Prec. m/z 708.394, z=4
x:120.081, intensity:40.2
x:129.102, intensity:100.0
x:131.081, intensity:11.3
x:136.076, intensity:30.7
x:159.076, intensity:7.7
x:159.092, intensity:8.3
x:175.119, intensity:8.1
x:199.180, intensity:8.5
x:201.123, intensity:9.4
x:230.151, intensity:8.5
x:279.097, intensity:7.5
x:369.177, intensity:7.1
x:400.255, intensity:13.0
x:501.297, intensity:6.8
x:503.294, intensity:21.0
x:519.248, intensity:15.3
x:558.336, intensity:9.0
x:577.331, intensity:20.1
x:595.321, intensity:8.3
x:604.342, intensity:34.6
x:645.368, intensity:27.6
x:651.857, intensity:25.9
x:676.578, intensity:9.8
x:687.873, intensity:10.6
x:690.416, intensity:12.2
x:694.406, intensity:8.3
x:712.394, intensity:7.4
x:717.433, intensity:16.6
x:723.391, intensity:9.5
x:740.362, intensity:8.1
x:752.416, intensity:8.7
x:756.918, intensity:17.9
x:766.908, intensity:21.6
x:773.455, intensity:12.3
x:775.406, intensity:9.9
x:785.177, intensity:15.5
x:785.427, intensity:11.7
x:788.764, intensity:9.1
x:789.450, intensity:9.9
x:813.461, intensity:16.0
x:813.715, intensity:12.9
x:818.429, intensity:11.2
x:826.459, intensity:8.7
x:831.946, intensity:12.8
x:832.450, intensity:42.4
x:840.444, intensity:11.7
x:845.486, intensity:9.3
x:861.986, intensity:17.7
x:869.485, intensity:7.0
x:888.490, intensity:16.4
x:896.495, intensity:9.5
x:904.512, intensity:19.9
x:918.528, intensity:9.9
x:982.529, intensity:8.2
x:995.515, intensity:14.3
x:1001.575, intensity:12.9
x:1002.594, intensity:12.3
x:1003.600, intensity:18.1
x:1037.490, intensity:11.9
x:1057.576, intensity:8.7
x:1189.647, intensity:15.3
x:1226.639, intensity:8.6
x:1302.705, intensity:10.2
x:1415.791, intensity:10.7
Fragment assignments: y1 175.119, y4 503.294, y5 604.342, y6 717.433, y7 832.450, y8 995.515, b15++ 756.918, b17++ 861.986, b18++ 918.528, b20++ 1057.576, b14-H2O++ 712.394, p++ 1415.791, imm(Y) 136.076
Best match: AGTVTEEKKPVTTVAPLLYDLTSLQR 90%
Chemical formula: C126H212N32O41 | Calculated monoisotopic mass: 2829.5488 Da | Backbone bonds with an ion: 8 of 25 | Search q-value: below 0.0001 | Taxon: Akkermansia muciniphila

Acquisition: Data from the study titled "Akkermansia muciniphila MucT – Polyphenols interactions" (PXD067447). The sample was obtained from Akkermansia muciniphila ATCC BAA-835. Conditions of this sample: strain: MucT (ATCC BAA-835); material: cells; medium: basal medium; treatment: vehicle control; time: 21 h. The digesting enzyme was trypsin. Fragmentation by HCD; spectra measured on Orbitrap Exploris 480.